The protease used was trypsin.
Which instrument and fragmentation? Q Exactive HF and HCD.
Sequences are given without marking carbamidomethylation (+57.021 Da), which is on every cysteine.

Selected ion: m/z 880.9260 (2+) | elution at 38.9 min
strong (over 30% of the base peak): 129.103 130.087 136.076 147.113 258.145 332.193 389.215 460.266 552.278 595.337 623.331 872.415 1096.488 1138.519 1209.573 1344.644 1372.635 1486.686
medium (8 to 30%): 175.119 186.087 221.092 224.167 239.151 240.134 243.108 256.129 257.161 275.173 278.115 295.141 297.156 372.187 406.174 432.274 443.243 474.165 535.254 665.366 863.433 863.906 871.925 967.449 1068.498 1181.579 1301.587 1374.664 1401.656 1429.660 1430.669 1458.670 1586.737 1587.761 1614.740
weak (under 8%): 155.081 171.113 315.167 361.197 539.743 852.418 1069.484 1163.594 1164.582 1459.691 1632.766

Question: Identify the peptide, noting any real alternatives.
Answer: RGFVYPCSEIYGGQK
Confidence: 99%

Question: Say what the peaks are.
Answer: b9 (1096.488), b5 (623.331), y4 (389.215), y5 (552.278), b10 (1209.573), y1-H2O (129.103), precursor-NH3^2+ (872.415), y1 (147.113), y10 (1138.519), y3 (332.193), b11 (1372.635), immonium Y (136.076), a11 (1344.644), y2-NH3 (258.145), b13 (1486.686), a5 (595.337), b4 (460.266), y1-NH3 (130.087), a10 (1181.579), b14 (1614.740), y6 (665.366), a4 (432.274), b12 isotope (1430.669), y2-H2O (257.161), b12 (1429.660), y4-NH3 (372.187), y14-H2O (1586.737), a9 (1068.498), internal YG (221.092), y2 (275.173), internal PCSE (474.165), y11 (1301.587), y5-NH3 (535.254), precursor-H2O^2+ (871.925), b8 (967.449), y8-H2O (863.433), internal YGGQ (406.174), a12 (1401.656), internal GGQ (243.108), internal YGG (278.115), b4-NH3 (443.243), internal GQ (186.087), b9-H2O^2+ (539.743), b3 (361.197), y3-NH3 (315.167)

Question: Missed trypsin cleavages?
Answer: The chain stayed uncut after R1, which makes 1.